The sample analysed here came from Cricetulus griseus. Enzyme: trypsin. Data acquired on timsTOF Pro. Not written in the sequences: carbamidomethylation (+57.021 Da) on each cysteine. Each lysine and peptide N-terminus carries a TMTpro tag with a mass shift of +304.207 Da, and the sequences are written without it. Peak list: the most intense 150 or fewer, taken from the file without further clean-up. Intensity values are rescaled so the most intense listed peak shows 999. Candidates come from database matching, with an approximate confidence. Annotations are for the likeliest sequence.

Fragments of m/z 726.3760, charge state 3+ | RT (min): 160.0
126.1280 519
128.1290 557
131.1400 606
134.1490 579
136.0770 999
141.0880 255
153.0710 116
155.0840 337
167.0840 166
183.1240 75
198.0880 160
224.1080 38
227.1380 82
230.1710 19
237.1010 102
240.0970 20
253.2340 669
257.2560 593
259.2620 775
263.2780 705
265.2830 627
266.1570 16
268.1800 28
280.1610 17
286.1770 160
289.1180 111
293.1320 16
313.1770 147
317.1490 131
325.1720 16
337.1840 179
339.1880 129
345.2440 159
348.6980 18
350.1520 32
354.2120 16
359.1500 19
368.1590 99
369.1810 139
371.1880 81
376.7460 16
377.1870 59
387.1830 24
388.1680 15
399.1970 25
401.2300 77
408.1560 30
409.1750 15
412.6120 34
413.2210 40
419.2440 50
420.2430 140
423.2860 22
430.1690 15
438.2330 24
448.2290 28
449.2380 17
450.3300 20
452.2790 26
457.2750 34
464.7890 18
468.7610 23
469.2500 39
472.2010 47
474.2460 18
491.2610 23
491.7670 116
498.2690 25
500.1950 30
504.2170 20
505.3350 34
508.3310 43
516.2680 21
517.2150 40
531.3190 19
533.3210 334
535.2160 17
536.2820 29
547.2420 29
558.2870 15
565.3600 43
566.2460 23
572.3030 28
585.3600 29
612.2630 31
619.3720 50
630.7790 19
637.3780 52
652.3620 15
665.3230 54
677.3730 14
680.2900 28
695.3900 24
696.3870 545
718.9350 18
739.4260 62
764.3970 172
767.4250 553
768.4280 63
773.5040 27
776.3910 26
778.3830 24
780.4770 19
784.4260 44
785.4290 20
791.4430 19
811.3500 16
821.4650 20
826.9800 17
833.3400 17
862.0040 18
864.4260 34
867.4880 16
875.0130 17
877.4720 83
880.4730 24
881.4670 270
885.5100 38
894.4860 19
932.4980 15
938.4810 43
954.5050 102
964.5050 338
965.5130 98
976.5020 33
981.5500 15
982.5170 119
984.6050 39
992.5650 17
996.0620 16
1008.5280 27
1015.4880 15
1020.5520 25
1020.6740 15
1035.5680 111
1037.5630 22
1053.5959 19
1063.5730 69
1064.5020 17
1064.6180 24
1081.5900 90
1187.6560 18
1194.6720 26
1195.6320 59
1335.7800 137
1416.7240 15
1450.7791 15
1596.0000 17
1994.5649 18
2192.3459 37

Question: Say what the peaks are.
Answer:
* 136.0770 = imm(Y)
* 131.1400 = reporter
* 134.1490 = reporter
* 128.1290 = reporter
* 767.4250 = b4
* 696.3870 = b3
* 126.1280 = reporter
* 964.5050 = b6-H2O
* 533.3210 = b2
* 881.4670 = b5
* 286.1770 = y3
* 420.2430 = b1
* 982.5170 = b6
* 965.5130 = b6-H2O iso1
* 1081.5900 = b7
* 1063.5730 = b7-H2O
* 768.4280 = b4 iso1
* 739.4260 = a4
* 505.3350 = a2
* 1194.6720 = b8
* 1053.5959 = a7
* 449.2380 = y4

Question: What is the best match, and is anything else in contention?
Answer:
- DLYANTVLSGGTTMYPGI | confident, 99%

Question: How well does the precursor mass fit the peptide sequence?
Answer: By calculation the m/z is 726.3755, which means an error of +0.7 ppm.

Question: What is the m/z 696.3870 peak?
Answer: For m/z 696.3870, the assignment is b3: the first 3 residues (DLY), charge 1+.

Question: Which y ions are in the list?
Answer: y3 and y4.